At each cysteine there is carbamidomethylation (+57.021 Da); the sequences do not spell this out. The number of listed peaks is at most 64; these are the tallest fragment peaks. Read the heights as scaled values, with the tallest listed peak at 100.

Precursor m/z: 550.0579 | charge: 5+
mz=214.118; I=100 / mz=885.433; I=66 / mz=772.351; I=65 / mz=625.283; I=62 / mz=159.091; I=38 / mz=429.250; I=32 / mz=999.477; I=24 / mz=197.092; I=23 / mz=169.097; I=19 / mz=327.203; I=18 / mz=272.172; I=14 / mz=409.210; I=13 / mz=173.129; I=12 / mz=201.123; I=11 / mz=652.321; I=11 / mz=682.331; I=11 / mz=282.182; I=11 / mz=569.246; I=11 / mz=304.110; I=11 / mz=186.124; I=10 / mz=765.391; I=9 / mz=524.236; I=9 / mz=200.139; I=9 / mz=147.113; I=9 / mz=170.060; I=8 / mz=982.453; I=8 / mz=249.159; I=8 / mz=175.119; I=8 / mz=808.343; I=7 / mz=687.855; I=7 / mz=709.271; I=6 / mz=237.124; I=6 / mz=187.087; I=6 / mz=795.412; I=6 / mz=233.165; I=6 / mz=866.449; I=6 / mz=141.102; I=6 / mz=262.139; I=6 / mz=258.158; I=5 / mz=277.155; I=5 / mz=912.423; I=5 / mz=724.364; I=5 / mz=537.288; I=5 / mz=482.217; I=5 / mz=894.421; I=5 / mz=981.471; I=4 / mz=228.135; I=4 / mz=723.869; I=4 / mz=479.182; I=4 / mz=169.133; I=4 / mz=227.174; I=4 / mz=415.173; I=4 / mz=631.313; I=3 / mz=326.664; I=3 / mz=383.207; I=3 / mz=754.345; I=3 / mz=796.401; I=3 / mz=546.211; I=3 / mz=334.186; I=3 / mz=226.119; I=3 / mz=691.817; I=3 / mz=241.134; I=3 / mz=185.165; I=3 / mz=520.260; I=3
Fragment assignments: 175.119 -> y1 +R | 272.172 -> y2 +P | 537.288 -> y4 +QH | 652.321 -> y5 +D | 326.664 -> y5^2+ | 765.391 -> y6 +L | 383.207 -> y6^2+ | 981.471 -> y8 +SE | 415.173 -> b3 +NYH | 546.211 -> b4 +M | 709.271 -> b5 +Y | 808.343 -> b6 +V | 520.260 -> y4-17 | 159.091 -> Imm-W
Top candidate: NYHMYVYPVHWQFSELDQHPR (0.99)
Molecular formula: C128H172N34O33S
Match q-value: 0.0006
Source protein: SPARC-like protein 1 (SPARCL1, Q3SYW7)
Species: Bos taurus
Observed mass: 2745.253 Da
Likely also present: VNLFTDFDK/2 at m/z 549.78, with 147.113 -> y1 | 214.118 -> b2 | 262.139 -> y2 | 327.203 -> b3 | 409.210 -> y3 | 524.236 -> y4 | 625.283 -> y5 | 772.351 -> y6 | 885.433 -> y7 | 999.477 -> y8

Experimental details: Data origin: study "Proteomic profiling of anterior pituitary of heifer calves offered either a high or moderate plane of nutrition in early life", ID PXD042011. Species sampled: Bos taurus. Experimental condition: material: anterior pituitary; time: 21 weeks of age. Cleavage enzyme: trypsin. The mass spectrometer used was Q Exactive HF, with HCD as the fragmentation method.